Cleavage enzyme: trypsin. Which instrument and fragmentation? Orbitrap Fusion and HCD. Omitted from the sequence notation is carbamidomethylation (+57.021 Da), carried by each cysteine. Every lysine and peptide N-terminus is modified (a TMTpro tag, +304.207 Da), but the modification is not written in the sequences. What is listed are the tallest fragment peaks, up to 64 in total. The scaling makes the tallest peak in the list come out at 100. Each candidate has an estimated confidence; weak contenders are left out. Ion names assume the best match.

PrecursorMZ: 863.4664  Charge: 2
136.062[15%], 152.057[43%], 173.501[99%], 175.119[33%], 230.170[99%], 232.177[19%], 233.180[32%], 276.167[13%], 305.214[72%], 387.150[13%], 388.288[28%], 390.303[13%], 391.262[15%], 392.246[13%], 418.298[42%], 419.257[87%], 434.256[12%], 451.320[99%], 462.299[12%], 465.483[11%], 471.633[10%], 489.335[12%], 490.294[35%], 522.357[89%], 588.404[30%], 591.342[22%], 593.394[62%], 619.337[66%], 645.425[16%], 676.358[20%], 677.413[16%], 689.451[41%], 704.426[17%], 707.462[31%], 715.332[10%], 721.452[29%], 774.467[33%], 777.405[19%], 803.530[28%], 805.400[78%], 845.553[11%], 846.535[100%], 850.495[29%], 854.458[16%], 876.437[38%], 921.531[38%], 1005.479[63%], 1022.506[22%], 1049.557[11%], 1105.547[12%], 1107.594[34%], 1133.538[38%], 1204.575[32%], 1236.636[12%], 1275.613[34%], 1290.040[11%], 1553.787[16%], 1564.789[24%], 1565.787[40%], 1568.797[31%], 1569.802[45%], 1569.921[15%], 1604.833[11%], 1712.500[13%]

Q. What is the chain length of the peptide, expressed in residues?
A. 11 residues in total.

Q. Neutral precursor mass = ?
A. Computed: 1724.918 Da. Method: (m/z − 1.00728) × 2.

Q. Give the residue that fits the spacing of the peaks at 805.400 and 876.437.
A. Delta = 71.037; match: alanine (A) (residue mass 71.037).

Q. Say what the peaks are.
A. 451.320 y1, 522.357 y2, 593.394 y3, 721.452 y4, 850.495 y5, 921.531 y6, 1107.594 y8, 1236.636 y9, 419.257 b1, 490.294 b2, 619.337 b3, 676.358 b4, 805.400 b5, 876.437 b6, 1005.479 b7, 1133.538 b8, 1204.575 b9, 1275.613 b10, 704.426 y4-NH3, 391.262 a1, 462.299 a2, 591.342 a3, 777.405 a5, 1105.547 a8, 854.458 precursor-H2O^2, 387.150 int. AEGE, 305.214 whole tag

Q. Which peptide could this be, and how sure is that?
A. NAEGEAEQAAK - 0.99

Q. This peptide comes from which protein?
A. Interleukin-1 receptor accessory protein (Il1rap, Q63621), residues 336 to 346 (not unique: other genes encoding it, 1).

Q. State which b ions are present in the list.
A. b1, b2, b3, b4, b5, b6, b7, b8, b9 and b10.

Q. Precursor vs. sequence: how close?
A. Taking 863.4668 as the calculated m/z, the error equals -0.4 ppm.